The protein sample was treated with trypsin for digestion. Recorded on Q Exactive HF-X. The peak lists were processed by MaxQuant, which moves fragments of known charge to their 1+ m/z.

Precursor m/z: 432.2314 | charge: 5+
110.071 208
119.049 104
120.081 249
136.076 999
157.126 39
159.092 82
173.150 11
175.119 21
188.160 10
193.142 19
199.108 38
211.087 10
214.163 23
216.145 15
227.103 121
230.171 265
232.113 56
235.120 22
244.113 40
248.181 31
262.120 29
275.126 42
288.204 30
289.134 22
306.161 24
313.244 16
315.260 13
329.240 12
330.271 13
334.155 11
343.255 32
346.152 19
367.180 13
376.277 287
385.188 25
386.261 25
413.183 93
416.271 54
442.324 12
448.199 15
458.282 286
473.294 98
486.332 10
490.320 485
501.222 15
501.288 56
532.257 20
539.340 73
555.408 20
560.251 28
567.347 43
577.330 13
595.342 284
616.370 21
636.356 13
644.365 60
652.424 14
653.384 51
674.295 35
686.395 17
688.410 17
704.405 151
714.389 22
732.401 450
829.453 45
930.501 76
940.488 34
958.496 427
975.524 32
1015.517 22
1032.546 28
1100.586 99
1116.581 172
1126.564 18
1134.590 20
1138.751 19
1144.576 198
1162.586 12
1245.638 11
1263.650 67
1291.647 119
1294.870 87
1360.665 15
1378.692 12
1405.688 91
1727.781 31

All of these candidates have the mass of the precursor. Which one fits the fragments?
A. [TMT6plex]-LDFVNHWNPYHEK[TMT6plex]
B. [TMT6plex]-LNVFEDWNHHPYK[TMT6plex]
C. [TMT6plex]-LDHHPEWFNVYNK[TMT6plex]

[TMT6plex]-LDHHPEWFNVYNK[TMT6plex], candidate C. How many b and y ions does each candidate match? 4 for A, 3 for B and 12 for C.

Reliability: 0.99
Peak assignments: 376.277 -> y_1+, 490.320 -> y_2+, 653.384 -> y_3+, 343.255 -> b_1+, 458.282 -> b_2+, 595.342 -> b_3+, 732.401 -> b_4+, 829.453 -> b_5+, 958.496 -> b_6+, 1144.576 -> b_7+, 1291.647 -> b_8+, 1405.688 -> b_9+, 473.294 -> y_2-NH3+, 636.356 -> y_3-NH3+, 577.330 -> b_3-H2O+, 714.389 -> b_4-H2O+, 940.488 -> b_6-H2O+, 1126.564 -> b_7-H2O+, 315.260 -> a_1+, 567.347 -> a_3+, 704.405 -> a_4+, 930.501 -> a_6+, 1116.581 -> a_7+, 1263.650 -> a_8+, 199.108 -> PE-CO internal, 227.103 -> PE internal, 235.120 -> HP internal, 262.120 -> FN internal, 275.126 -> HH internal, 306.161 -> WF-CO internal, 334.155 -> WF internal, 413.183 -> PEW internal, 448.199 -> WFN internal, 501.222 -> HHPE internal, 560.251 -> PEWF internal, 674.295 -> PEWFN internal, 110.071 -> imm(H), 120.081 -> imm(F), 136.076 -> imm(Y), 159.092 -> imm(W), 230.171 -> cleaved tag